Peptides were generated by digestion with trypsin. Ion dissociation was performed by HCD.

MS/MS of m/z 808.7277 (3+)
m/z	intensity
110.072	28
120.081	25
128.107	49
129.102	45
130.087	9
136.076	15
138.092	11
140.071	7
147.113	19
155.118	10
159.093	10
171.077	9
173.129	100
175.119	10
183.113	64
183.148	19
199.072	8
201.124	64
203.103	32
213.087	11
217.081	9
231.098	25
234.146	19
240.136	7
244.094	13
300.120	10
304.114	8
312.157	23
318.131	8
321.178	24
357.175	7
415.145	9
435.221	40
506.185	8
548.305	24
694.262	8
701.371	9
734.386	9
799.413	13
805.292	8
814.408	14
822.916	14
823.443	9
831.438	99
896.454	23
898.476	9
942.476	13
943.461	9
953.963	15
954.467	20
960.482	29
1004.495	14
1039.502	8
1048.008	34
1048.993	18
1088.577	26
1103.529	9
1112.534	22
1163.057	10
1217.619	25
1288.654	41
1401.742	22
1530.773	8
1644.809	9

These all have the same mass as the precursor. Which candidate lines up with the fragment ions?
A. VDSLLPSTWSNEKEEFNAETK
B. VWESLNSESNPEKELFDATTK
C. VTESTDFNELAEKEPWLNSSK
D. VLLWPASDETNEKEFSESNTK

C fits best.

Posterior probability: 99%
Fragment annotation: {"immonium F": 120.081, "y1-H2O": 129.102, "y1-NH3": 130.087, "y1": 147.113, "immonium W": 159.093, "a2": 173.129, "b2-H2O": 183.113, "internal ES-H2O": 199.072, "b2": 201.124, "internal TE-CO": 203.103, "internal TE-H2O": 213.087, "internal ES": 217.081, "internal TE": 231.098, "y2": 234.146, "internal NE": 244.094, "internal TES-H2O": 300.120, "internal STD": 304.114, "b3-H2O": 312.157, "internal TES": 318.131, "y3": 321.178, "internal NEL": 357.175, "y4": 435.221, "y5": 548.305, "y12^2": 701.371, "y6": 734.386, "y7-NH3": 814.408, "y14^2": 822.916, "y7": 831.438, "y15^2": 896.454, "y8-H2O": 942.476, "y8-NH3": 943.461, "y16^2": 953.963, "y16^2 13C": 954.467, "y8": 960.482, "y17^2": 1004.495, "y18-NH3^2": 1039.502, "y18^2": 1048.008, "y9": 1088.577, "y19-H2O^2": 1103.529, "y19^2": 1112.534, "y20^2": 1163.057, "y10": 1217.619, "y11": 1288.654, "y12": 1401.742, "y13": 1530.773, "y14": 1644.809}